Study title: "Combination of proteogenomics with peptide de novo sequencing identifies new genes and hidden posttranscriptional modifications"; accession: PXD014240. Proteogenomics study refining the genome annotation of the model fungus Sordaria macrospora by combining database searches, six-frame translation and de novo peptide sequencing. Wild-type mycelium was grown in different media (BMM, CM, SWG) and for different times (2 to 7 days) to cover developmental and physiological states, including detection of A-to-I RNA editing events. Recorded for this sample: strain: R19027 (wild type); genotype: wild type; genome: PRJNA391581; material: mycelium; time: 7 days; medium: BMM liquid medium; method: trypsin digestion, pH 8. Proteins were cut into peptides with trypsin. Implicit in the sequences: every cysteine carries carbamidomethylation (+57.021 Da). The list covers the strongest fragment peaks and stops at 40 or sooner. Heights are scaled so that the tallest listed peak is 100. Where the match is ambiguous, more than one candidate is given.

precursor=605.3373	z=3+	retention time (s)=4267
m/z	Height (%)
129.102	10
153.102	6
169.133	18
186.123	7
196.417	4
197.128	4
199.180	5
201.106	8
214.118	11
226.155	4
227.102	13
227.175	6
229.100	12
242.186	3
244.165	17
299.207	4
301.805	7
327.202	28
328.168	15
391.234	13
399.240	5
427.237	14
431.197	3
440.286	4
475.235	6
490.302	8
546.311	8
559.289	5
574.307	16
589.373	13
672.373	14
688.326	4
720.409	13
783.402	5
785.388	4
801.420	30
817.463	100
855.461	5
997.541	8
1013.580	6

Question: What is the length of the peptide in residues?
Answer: A total of 16 residues.

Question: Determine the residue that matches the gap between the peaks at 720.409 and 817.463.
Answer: The spacing comes out at 97.054. That corresponds to proline (P), residue mass 97.053.

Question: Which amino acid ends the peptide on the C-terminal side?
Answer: Lysine, written K.

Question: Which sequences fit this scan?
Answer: LKEMGLEPVPMVVFPK
Match confidence: 99%

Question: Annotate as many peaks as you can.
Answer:
m/z 129.102: y1-H2O
m/z 169.133: int(PV-CO)
m/z 197.128: int(PV)
m/z 201.106: int(PM-CO)
m/z 226.155: y2-H2O
m/z 227.102: int(EP)
m/z 229.100: int(PM)
m/z 242.186: b2
m/z 244.165: y2
m/z 328.168: int(VPM)
m/z 391.234: y3
m/z 427.237: int(VPMV)
m/z 431.197: int(EMGL)
m/z 490.302: y4
m/z 559.289: b5
m/z 574.307: int(PMVVF)
m/z 589.373: y5
m/z 672.373: b6
m/z 720.409: y6
m/z 783.402: b7-H2O
m/z 801.420: b7
m/z 817.463: y7
m/z 997.541: b9
m/z 1013.580: y9

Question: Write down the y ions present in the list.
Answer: y2, y3, y4, y5, y6, y7 and y9.